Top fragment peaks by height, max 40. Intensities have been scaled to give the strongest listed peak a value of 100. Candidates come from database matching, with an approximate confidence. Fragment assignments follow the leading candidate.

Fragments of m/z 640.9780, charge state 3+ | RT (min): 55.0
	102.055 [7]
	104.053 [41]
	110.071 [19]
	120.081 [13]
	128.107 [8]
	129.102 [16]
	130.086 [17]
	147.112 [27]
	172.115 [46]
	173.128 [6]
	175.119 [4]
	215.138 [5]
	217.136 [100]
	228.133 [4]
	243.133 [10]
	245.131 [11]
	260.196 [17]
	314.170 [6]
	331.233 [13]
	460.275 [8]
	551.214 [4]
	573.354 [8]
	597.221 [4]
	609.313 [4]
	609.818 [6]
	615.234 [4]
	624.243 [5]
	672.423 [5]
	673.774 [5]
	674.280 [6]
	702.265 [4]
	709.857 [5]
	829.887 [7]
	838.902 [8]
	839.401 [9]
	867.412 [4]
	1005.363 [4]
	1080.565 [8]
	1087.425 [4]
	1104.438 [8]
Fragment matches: 147.112 (y1 +K), 260.196 (y2 +L), 331.233 (y3 +A), 460.275 (y4 +E), 573.354 (y5 +I), 672.423 (y6 +V), 1080.565 (y9 +C[Carbamidomethyl]TF), 609.313 (y10++ +H), 709.857 (y12++ +NS), 838.902 (y14++ +EE), 245.131 (b2 +MI), 129.102 (y1-H2O), 130.086 (y1-NH3), 829.887 (y14-H2O++), 217.136 (a2), 215.138 (internal IE-CO), 243.133 (internal IE), 314.170 (internal IEA), 102.055 (immonium E), 104.053 (immonium M), 110.071 (immonium H), 120.081 (immonium F), 609.818 (y10++ 13C), 839.401 (y14++ 13C)
Best candidate: MIEENSHC[Carbamidomethyl]TFVIEALK (0.99)
PTMs: carbamidomethylation on C8 | Elemental formula: C83H133N21O27S2 | Calculated mass: 1919.9121 Da | Bonds covered: 10 of 15 | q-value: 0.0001 | From protein: DNA-directed RNA polymerase I subunit RPA49 (POLR1E, Q9GZS1) | Protein positions: 246-261 | Precursor neutral mass: 1919.912 Da | Residues whose order the peaks leave open: M1-I2, N5-S6, C8-F10

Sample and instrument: Sample source (organism): Homo sapiens. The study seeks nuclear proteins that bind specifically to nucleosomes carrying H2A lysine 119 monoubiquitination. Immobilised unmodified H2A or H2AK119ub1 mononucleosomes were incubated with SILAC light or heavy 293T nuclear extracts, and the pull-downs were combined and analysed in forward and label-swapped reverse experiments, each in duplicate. Sample details: strain: HEK293T; material: nuclear extract pull-down; extract: mononucleosome pull-down, in-gel digest; bait: H2AK119ub1 mononucleosome and unmodified H2A mononucleosome mixed. Protease: trypsin. Fragmentation by HCD; spectra measured on Q Exactive.